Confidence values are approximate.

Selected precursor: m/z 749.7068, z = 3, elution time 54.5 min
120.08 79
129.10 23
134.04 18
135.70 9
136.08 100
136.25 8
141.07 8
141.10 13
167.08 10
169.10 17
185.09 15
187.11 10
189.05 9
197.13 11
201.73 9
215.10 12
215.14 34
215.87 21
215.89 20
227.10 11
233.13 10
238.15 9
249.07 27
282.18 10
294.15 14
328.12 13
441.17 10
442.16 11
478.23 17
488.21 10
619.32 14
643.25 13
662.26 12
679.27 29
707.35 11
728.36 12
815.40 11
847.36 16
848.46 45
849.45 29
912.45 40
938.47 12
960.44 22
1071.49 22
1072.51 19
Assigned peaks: 136.08 [imm. Y] | 912.45 [y(8)] | 679.27 [b(7)] | 129.10 [y(1)-H2O] | 960.44 [b(10)] | 847.36 [b(9)] | 294.15 [y(2)] | 728.36 [y(6)] | 815.40 [y(7)] | 282.18 [int. PAI]
Interpretation: SM[+15.9949]GTTGQPAIVYLPSGTYLM[+15.9949]K (confidence 90%)
Mods: oxidation on M2 and oxidation on M20; Formula: C99H159N23O32S2; Theoretical neutral mass: 2246.0963 Da; Precursor error: +1.0 ppm; Bonds covered: 7 of 20; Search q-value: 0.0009; Neutral mass: 2246.099 Da; Order not shown by the fragments: S1-Q7, P8-A9, V11-L13, G16-L19, M20-K21

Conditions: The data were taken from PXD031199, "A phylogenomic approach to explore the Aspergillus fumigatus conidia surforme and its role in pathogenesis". Enzyme: trypsin. Data acquired on Q Exactive HF.